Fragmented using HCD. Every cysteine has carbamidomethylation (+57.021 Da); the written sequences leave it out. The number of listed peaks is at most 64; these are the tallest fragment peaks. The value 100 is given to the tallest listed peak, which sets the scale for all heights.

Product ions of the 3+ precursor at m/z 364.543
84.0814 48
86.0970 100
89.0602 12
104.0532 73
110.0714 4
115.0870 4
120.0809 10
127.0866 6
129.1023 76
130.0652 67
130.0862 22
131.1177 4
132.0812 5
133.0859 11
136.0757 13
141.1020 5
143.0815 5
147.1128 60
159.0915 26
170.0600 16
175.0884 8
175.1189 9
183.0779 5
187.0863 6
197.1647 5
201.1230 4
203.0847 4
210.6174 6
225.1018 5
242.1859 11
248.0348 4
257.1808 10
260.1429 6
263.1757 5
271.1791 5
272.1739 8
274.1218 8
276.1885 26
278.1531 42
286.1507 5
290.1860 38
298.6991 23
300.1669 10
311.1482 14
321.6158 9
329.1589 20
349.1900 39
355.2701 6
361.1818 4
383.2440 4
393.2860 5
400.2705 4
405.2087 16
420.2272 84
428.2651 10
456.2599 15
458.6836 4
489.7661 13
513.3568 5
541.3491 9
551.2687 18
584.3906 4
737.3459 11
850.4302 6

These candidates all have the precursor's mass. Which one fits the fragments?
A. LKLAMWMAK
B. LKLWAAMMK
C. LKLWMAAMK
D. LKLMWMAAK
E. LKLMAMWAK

Answer: C

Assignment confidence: 99%
Assigned peaks:
84.0814	imm(K-NH3)
86.0970	imm(L/I)
104.0532	imm(M)
115.0870	internal AA-CO
129.1023	y1-H2O+
130.0862	y1-NH3+
143.0815	internal AA
147.1128	y1+
159.0915	imm(W)
175.0884	internal MA-CO
203.0847	internal MA
210.6174	y4++
242.1859	b2+
260.1429	y2-H2O+
271.1791	b4++
274.1218	internal MAA
278.1531	y2+
349.1900	y3+
355.2701	b3+
420.2272	y4+
428.2651	internal KLW
489.7661	y8++
513.3568	a4+
541.3491	b4+
551.2687	y5+
737.3459	y6+
850.4302	y7+